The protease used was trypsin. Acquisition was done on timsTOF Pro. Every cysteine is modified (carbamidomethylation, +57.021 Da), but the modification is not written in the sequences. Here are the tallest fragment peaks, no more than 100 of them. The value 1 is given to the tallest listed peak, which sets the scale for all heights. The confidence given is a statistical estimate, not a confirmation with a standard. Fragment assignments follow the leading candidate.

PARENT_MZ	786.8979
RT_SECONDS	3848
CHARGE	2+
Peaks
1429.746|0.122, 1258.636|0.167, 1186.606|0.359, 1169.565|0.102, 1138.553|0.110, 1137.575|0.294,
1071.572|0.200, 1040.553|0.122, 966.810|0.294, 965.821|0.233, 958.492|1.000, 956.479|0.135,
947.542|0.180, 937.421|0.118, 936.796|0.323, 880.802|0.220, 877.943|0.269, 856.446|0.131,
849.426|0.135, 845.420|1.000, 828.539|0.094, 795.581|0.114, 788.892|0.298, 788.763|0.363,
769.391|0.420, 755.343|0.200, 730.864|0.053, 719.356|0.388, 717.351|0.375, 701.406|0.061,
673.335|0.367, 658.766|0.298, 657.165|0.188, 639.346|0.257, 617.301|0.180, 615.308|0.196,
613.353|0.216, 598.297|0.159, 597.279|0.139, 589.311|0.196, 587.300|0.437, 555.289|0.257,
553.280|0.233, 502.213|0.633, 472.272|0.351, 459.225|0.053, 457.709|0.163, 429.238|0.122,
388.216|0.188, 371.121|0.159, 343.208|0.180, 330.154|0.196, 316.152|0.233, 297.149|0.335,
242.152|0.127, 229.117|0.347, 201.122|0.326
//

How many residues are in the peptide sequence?
14 residues in total.

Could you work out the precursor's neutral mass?
Evaluating 2 × (m/z − 1.00728) gives 1571.781 Da.

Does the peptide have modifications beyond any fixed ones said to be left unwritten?
No.

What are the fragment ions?
201.122 [a2+]; 229.117 [b2+]; 316.152 [b3+]; 502.213 [b5+]; 587.300 [a6+]; 597.279 [b6-H2O+]; 615.308 [b6+]; 717.351 [y6+]; 845.420 [y7+]; 856.446 [b8+]; 958.492 [y8+]; 1071.572 [y9+]; 1169.565 [y10-NH3+]; 1186.606 [y10+]

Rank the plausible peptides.
  DLSADIIQDDAIQR (99%)

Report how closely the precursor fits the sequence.
Theoretical m/z = 786.8968, thus error = +1.4 ppm.

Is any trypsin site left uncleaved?
None were missed.